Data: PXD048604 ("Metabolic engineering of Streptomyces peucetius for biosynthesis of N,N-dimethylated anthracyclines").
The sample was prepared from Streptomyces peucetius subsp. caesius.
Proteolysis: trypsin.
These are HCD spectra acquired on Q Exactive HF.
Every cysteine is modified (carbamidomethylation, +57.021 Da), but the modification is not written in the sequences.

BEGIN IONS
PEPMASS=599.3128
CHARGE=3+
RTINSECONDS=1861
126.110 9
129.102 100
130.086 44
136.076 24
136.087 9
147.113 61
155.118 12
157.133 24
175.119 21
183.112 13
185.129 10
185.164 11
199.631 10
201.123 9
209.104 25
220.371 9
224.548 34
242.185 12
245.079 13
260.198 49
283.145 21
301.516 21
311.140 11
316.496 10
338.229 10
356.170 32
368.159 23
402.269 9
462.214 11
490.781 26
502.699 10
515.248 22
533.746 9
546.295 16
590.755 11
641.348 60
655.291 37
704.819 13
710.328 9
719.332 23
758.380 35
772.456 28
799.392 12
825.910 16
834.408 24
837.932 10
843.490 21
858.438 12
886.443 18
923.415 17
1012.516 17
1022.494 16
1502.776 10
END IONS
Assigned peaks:
mz,ion
147.113,y1
260.198,y2
641.348,y10++
834.408,y14++
515.248,b5
533.746,b9++
719.332,b12++
129.102,y1-H2O
130.086,y1-NH3
242.185,y2-H2O
825.910,y14-NH3++
183.112,b2-NH3
710.328,b12-H2O++
Leading candidate: KAAEDHREEIEEVLK
P(correct): 90%
Modifications: none | Mass error: +3.0 ppm | Intensity explained: 40% | Bonds covered: 6 of 14 | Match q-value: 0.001 | Precursor neutral mass: 1794.917 Da | Order not shown by the fragments: A2-D5, H6-E9, I10-E12